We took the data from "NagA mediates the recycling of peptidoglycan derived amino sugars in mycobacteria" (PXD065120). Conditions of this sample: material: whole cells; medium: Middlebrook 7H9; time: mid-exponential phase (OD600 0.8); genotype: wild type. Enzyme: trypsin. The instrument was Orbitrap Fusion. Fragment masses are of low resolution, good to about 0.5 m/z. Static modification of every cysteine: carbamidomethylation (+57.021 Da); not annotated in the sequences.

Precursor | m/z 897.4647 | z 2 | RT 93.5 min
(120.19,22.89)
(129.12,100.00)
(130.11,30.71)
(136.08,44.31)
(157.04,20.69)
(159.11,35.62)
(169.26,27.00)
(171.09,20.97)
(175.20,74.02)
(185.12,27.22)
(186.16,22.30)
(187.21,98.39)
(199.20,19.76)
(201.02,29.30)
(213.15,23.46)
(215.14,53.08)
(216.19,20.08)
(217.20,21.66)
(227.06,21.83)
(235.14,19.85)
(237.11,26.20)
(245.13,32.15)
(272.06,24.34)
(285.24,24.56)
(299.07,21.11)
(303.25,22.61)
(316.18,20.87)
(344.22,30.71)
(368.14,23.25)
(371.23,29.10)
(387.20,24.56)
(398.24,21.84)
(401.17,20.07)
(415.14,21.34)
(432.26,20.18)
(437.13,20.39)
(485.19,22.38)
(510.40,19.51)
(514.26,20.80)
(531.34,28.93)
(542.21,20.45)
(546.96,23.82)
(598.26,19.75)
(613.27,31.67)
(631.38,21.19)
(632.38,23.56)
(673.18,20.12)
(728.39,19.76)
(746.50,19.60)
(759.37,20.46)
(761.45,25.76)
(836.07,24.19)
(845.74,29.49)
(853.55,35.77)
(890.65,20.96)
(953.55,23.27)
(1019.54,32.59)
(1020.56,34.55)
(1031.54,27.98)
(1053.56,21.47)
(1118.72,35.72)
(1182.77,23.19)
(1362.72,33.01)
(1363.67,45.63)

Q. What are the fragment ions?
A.
120.19,imm(F)
136.08,imm(Y)
157.04,y1-H2O
175.20,y1
199.20,b2-NH3
285.24,b3-H2O
303.25,b3
387.20,y3
432.26,b4-H2O
613.27,b5
631.38,y5-H2O
632.38,y5-NH3
673.18,y11 2+
746.50,y12 2+
853.55,y7
1053.56,y9

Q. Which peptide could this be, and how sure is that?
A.
* SKSFYQTVFGFDVLR - 99%

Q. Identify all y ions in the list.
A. y1, y3, y7, y9, y11 and y12.